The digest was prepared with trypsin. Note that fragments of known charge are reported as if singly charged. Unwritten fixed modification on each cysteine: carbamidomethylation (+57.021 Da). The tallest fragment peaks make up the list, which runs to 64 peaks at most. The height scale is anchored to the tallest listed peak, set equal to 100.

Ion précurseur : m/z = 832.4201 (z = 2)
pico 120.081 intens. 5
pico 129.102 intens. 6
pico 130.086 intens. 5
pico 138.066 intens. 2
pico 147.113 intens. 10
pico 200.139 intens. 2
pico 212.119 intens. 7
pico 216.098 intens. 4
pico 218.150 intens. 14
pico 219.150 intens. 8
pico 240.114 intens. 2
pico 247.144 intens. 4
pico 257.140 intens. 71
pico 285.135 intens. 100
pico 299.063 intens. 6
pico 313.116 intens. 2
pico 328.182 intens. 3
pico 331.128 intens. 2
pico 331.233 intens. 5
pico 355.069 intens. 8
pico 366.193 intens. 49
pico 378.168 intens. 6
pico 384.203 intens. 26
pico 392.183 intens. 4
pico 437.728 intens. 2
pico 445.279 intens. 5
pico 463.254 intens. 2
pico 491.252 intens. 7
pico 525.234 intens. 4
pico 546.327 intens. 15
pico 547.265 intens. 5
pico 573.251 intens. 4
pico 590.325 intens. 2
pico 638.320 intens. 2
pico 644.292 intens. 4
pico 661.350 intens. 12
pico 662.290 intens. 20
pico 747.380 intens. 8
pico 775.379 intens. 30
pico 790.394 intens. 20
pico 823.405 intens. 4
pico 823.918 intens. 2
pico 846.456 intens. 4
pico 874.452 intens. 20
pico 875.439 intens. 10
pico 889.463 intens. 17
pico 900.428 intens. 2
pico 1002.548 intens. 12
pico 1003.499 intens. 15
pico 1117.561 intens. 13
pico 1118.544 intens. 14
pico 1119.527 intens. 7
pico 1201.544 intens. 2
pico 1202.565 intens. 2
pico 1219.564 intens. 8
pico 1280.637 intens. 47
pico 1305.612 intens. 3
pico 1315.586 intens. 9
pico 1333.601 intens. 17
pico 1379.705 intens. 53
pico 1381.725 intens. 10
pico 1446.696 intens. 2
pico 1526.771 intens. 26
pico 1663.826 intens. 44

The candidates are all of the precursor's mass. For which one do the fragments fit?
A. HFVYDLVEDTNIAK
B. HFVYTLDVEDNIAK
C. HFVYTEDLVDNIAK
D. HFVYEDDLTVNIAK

A.

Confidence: almost certain, 99%
Explained peaks: {"120.081": "immonium F", "129.102": "y1-H2O", "130.086": "y1-NH3", "147.113": "y1", "200.139": "y2-H2O", "216.098": "internal TN", "218.150": "y2", "219.150": "internal FV-CO", "247.144": "internal FV", "257.140": "a2", "285.135": "b2", "313.116": "internal DTN-H2O", "331.128": "internal DTN", "331.233": "y3", "366.193": "b3-H2O", "378.168": "internal VYD", "384.203": "b3", "392.183": "internal YDL", "437.728": "b7²⁺", "445.279": "y4", "491.252": "internal VYDL", "525.234": "internal FVYD", "546.327": "y5", "547.265": "b4", "661.350": "y6", "662.290": "b5", "747.380": "a6", "775.379": "b6", "790.394": "y7", "823.405": "prec-H2O²⁺", "823.918": "prec-NH3²⁺", "846.456": "a7", "874.452": "b7", "889.463": "y8", "1002.548": "y9", "1003.499": "b8", "1117.561": "y10", "1201.544": "b10-H2O", "1219.564": "b10", "1280.637": "y11", "1305.612": "a11", "1315.586": "b11-H2O", "1333.601": "b11", "1379.705": "y12", "1446.696": "b12", "1526.771": "y13", "1663.826": "prec"}